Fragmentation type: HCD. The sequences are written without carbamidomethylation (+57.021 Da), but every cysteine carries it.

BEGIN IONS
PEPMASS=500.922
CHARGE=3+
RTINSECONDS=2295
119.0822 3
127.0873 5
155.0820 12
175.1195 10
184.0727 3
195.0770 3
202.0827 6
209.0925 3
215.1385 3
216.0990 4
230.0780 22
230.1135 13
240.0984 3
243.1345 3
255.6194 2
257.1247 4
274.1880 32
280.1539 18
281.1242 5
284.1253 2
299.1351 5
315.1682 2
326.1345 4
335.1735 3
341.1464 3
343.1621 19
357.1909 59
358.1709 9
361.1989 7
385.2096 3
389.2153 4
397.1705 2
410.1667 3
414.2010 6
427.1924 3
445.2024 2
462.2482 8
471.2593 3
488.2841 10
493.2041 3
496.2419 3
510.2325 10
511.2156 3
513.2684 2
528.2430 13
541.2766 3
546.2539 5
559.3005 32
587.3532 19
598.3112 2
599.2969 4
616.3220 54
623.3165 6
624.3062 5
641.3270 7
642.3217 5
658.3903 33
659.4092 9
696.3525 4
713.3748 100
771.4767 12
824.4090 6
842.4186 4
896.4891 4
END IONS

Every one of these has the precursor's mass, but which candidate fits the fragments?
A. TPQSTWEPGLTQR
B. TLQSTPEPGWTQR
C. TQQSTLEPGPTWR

C, i.e. TQQSTLEPGPTWR. Matched b and y fragment ions: 2 for A, 2 for B and 13 for C.

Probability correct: 0.99
Marked peaks: int. PG-CO (127.09) | int. PG (155.08) | y1 (175.12) | int. TL (215.14) | int. QS (216.10) | b2 (230.11) | int. LE (243.13) | int. QQ (257.12) | y4 2+ (280.15) | int. EPG (284.13) | b3-NH3 (341.15) | y6 2+ (357.19) | b3 (358.17) | y2 (361.20) | b4-H2O (427.19) | b4 (445.20) | y3 (462.25) | b5-H2O (528.24) | b5 (546.25) | y4 (559.30) | y5-H2O (598.31) | y5-NH3 (599.30) | y5 (616.32) | b6-H2O (641.33) | y6-NH3 (696.35) | y6 (713.37) | y7-H2O (824.41) | y7 (842.42)